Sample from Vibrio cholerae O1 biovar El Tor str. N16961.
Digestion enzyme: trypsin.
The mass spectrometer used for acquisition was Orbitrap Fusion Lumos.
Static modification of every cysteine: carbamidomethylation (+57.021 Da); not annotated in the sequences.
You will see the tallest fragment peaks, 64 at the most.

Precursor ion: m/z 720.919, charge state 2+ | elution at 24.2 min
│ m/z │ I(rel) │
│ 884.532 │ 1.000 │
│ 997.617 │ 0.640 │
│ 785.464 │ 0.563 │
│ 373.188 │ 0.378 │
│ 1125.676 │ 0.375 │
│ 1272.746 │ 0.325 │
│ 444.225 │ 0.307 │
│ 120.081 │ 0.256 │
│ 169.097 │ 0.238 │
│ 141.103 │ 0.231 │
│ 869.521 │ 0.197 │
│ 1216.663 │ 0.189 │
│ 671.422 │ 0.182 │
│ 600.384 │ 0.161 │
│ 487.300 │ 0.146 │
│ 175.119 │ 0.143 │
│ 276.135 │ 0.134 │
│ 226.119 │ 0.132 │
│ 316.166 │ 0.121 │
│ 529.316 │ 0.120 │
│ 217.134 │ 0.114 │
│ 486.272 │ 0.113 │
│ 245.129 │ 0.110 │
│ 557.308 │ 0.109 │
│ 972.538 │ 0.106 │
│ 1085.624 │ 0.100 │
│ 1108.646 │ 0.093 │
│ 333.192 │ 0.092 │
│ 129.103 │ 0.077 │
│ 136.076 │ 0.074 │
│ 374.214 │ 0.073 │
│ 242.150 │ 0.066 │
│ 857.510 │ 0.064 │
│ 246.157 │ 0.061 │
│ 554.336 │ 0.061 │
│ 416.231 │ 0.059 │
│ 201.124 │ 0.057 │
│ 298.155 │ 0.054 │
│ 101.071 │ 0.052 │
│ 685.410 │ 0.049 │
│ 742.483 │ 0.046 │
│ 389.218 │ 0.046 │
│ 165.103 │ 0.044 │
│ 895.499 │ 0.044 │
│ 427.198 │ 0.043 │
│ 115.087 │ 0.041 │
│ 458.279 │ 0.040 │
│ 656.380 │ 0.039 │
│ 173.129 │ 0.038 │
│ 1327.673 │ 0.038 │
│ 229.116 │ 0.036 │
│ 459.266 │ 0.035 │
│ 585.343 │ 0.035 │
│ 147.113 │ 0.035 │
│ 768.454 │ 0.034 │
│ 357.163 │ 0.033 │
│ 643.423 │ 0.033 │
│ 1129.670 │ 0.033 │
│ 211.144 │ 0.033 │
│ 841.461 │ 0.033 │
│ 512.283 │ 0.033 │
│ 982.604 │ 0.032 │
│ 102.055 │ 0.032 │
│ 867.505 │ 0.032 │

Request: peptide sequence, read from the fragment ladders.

Precursor at m/z 720.919 and 2+, hence neutral mass 1439.823 Da.

In the y series, reading runs from the C-terminus and begins at water plus a proton (19.018):
y1 175.119: +156.101 = R
y2 246.157: +71.038 = A
y3 374.214: +128.057 = Q
y4 487.300: +113.086 = L/I
y5 600.384: +113.084 = L/I
y6 671.422: +71.038 = A
y7 785.464: +114.042 = N
y8 884.532: +99.068 = V
y9 997.617: +113.085 = L/I
y10 1125.676: +128.059 = Q
y11 1272.746: +147.070 = F
From the final y ion to the whole peptide (MH+): 168.08 = perhaps A + P (order unknown)

The b ladder begins at 1.007 (a proton) and is read from the N-terminus:
b2 169.097: +168.090 = perhaps A + P (order unknown)
b3 316.166: +147.069 = F
b4 444.225: +128.059 = Q
b5 557.308: +113.083 = L/I
b6 656.380: +99.072 = V
b8 841.461: +185.081 = perhaps A + N, or G + Q (order unknown)

From these steps alone: {168.090}FQLVNALLQAR. I and L are not distinguished.

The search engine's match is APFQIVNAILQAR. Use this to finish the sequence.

168.090: AP, 168.090 by calculation
The peptide's calculated mass is 1439.825 Da.

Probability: 0.99
Marked peaks:
884.532,y8
997.617,y9
785.464,y7
373.188,int. PFQ
1125.676,y10
1272.746,y11
444.225,b4
120.081,imm F
169.097,b2
141.103,a2
671.422,y6
600.384,y5
487.300,y4
175.119,y1
276.135,int. FQ
316.166,b3
529.316,a5
217.134,int. PF-CO
486.272,int. PFQI
245.129,int. PF
557.308,b5
1108.646,y10-NH3
374.214,y3
242.150,int. QI
246.157,y2
416.231,a4
298.155,b3-H2O
101.071,imm Q
389.218,int. FQI
427.198,b4-NH3
656.380,b6
585.343,int. PFQIV
841.461,b8
867.505,y8-NH3